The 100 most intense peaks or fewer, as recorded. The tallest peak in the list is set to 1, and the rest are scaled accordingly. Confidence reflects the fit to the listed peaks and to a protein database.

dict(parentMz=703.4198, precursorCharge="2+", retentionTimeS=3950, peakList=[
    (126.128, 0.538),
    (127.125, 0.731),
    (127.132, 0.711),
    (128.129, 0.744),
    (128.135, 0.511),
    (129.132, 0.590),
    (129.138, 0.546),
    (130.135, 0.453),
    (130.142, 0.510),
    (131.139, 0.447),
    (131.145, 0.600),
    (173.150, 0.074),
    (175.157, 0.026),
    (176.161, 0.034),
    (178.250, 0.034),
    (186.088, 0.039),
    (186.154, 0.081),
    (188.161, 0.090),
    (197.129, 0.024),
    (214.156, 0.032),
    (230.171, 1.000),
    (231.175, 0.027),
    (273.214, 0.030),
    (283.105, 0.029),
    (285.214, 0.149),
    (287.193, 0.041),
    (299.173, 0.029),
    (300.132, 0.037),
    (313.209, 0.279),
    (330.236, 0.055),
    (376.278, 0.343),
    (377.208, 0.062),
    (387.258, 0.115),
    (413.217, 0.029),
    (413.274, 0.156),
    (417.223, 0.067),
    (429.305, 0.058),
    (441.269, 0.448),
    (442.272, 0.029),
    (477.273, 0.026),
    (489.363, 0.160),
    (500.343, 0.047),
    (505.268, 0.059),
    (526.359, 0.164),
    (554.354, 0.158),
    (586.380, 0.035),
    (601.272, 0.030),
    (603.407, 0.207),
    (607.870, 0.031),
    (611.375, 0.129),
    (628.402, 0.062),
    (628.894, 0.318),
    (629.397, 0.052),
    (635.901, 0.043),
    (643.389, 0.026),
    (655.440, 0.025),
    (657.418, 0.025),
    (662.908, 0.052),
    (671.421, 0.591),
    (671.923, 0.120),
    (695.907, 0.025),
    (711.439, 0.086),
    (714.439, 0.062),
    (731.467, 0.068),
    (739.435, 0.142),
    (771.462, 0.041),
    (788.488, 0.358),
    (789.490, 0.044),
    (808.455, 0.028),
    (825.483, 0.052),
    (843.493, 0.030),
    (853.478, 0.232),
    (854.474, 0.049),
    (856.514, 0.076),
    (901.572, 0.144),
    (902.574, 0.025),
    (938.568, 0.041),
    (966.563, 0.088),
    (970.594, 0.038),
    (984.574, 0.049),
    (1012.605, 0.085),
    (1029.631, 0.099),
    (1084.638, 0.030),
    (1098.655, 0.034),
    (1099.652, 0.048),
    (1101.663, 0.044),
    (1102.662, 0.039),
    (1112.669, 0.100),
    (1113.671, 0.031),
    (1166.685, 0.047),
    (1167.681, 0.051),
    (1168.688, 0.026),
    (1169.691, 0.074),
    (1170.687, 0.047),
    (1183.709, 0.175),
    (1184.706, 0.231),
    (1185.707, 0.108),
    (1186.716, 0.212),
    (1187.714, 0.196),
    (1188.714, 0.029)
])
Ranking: {"(tmt)-M(ox)QIGQNLK(tmt)": "99%"}
Modifications: a TMT 6/10/11-plex tag on the N-terminus, oxidation on M1 and a TMT 6/10/11-plex tag on K8 | Chemical formula: C55[13C]8H110N14[15N]2O17S | Precursor error: +6.1 ppm | Share of listed intensity explained: 72% | Measured neutral mass: 1404.825 Da | Order taken from the database: none
Fragment annotation:
reporter	126.128
reporter	127.125
reporter	127.132
reporter	128.129
reporter	128.135
reporter	129.132
reporter	129.138
reporter	130.135
reporter	130.142
reporter	131.139
reporter	131.145
tag ion	230.171
tag ion 13C	231.175
internal-QIG	299.173
internal-GQN	300.132
y1	376.278
b1	377.208
internal-IGQN	413.217
b2-64	441.269
b2-64 13C	442.272
a2	477.273
y2	489.363
b2	505.268
b3-64	554.354
y3-17	586.380
y3	603.407
b4-64	611.375
precursor-64^2	671.421
precursor-64^2 13C	671.923
y4-17	714.439
y4	731.467
b5-64	739.435
y5-17	771.462
y5	788.488
y5 13C	789.490
b6-64	853.478
y6	901.572
y6 13C	902.574
b7-64	966.563
y7-17	1012.605
y7	1029.631

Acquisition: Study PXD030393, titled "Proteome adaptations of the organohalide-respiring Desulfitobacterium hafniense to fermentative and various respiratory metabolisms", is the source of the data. The sample was sourced from Desulfitobacterium hafniense DCB-2. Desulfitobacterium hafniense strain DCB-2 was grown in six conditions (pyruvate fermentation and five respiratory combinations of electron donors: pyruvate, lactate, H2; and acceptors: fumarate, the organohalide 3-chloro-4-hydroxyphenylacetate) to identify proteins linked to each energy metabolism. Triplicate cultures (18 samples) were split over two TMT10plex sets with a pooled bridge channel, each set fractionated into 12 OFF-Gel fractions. Sample conditions: strain: DCB-2; material: cells; extract: OFF-Gel peptide fraction; fraction: 12. Proteolysis was carried out with trypsin. Fragmentation was carried out by HCD, with Orbitrap Fusion Lumos as the instrument.